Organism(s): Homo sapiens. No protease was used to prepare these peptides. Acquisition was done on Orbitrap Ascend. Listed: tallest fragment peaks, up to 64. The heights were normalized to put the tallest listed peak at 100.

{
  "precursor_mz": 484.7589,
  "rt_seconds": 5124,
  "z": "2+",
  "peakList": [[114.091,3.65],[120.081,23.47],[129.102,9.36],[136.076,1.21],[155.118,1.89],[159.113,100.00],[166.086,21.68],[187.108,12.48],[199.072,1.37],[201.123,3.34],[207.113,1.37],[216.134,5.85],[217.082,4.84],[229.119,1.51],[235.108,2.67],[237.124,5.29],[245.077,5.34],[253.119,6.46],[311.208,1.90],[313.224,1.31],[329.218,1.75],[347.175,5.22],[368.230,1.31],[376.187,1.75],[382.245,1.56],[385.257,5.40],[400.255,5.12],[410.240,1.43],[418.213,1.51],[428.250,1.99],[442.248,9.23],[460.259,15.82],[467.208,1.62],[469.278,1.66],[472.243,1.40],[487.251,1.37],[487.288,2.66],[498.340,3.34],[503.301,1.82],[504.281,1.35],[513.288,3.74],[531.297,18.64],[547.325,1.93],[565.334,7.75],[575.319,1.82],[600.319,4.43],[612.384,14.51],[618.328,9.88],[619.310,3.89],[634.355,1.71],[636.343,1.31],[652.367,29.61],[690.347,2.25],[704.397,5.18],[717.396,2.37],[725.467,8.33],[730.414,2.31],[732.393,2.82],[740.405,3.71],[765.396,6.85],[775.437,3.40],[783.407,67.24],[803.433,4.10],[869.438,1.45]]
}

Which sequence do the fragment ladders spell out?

The precursor sits at m/z 484.7589 with charge 2+, so the neutral mass is 967.503 Da.

y-ion ladder, read starting at the C-terminus, from H2O plus a proton (19.018):
y1 166.086: +147.068 = F
y2 237.124: +71.038 = A
y? 740.405: +503.281 = an unassigned stretch
y? 869.438: +129.033 = E
The gap from the last y ion to the whole peptide (MH+) is 99.07, which corresponds to V

b series (read from the N-terminus; start 1.007, a proton):
b2 229.119: +228.112 = a gap that could be D + L/I, or E + V, or M + P
b4 472.243: +243.124 = a gap that could be D + K, or R + S
b5 619.310: +147.067 = F
b6 732.393: +113.083 = L/I
b7 803.433: +71.040 = A
End of the b ladder to MH+ - H2O: 147.07 = F

Reading, N- to C-terminus: VE[gap 243.124]FLAF (unresolved stretches are given as masses). Mass does not tell L from I, so L stands for either.

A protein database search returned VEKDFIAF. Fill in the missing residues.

- KD: calculated 243.122, observed 243.124
The whole peptide comes to 967.501 Da, against 967.503 measured.

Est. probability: 99%
Annotation: 120.081 -> imm(F), 166.086 -> y1, 201.123 -> a2, 229.119 -> b2, 237.124 -> y2, 329.218 -> a3, 472.243 -> b4, 619.310 -> b5, 704.397 -> a6, 732.393 -> b6, 740.405 -> y6, 775.437 -> a7, 803.433 -> b7, 869.438 -> y7
Probably co-isolated: SVMSKLASF, 2+, precursor 485.26. Ions: 187.108 -> b2, 253.119 -> y2, 565.334 -> y5, 652.367 -> y6, 717.396 -> b7, 783.407 -> y7